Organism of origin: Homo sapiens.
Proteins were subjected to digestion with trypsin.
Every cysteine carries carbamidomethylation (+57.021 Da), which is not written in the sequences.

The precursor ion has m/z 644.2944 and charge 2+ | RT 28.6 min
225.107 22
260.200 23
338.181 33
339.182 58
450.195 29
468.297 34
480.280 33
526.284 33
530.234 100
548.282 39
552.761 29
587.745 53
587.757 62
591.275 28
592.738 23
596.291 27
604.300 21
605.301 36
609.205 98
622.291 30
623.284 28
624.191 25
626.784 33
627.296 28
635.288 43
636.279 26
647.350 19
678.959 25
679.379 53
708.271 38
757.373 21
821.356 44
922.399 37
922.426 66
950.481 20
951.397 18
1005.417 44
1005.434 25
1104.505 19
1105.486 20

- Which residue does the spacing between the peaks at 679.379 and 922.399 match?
  The interval measures 243.020 and matches tyrosine (Y) with phosphorylation, residue mass 243.030.

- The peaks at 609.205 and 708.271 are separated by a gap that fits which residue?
  Peak-to-peak difference 99.066; matches valine (V), residue mass 99.068.

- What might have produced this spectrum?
  IDHY[+79.9663]VLEYR, high

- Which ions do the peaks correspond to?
  338.181 is y2+, 450.195 is y3-NH3+, 530.234 is y7++, 587.745 is y8++, 609.205 is b4+, 635.288 is precursor-H2O++, 679.379 is y5+, 708.271 is b5+, 821.356 is b6+, 922.399 is y6+

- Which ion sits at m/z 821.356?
  Ion: b6+. m/z: 821.356. Corresponds to the first 6 residues (IDHYVL), charge 1+.

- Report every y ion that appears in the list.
  y2, y5, y6, y7 and y8.

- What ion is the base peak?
  The m/z 530.234 peak is y7++, meaning the last 7 residues (HYVLEYR), charge 2+.